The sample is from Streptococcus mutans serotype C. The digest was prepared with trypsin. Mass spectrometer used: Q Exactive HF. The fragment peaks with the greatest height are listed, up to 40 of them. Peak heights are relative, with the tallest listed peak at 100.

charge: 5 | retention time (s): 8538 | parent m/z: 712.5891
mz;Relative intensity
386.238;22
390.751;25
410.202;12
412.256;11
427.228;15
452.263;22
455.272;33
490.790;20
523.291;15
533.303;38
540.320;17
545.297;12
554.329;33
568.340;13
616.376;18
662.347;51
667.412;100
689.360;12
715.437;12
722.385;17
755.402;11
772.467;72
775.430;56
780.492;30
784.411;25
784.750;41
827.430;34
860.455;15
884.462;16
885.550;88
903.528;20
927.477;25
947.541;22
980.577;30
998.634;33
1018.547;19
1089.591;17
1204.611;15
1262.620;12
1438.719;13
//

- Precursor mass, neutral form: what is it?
  Neutral mass: 3557.909 Da; formula: (m/z − 1.00728) × 5.

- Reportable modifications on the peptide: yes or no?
  None.

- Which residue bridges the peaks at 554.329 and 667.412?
  Peak-to-peak difference 113.083; matches leucine or isoleucine (L/I), residue mass 113.084.

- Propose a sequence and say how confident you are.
  SAKVPAILEAVESVVGRPAFVSFDADKLEGSLTR
Estimated probability: 0.99
Other contenders: none close

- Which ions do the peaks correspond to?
  y5 (533.303); y6 (662.347); y7 (775.430); y8 (903.528); y8^2 (452.263); y9 (1018.547); y10 (1089.591); y10^2 (545.297); y11 (1204.611); y13 (1438.719); y19^3 (689.360); y20^3 (722.385); y21^3 (755.402); y22^3 (784.411); y23^3 (827.430); y24^3 (860.455); b4 (386.238); b6 (554.329); b7 (667.412); b8 (780.492); b8^2 (390.751); b9^2 (455.272); b10 (980.577); b10^2 (490.790); b11^2 (540.320); y22^3 13C (784.750)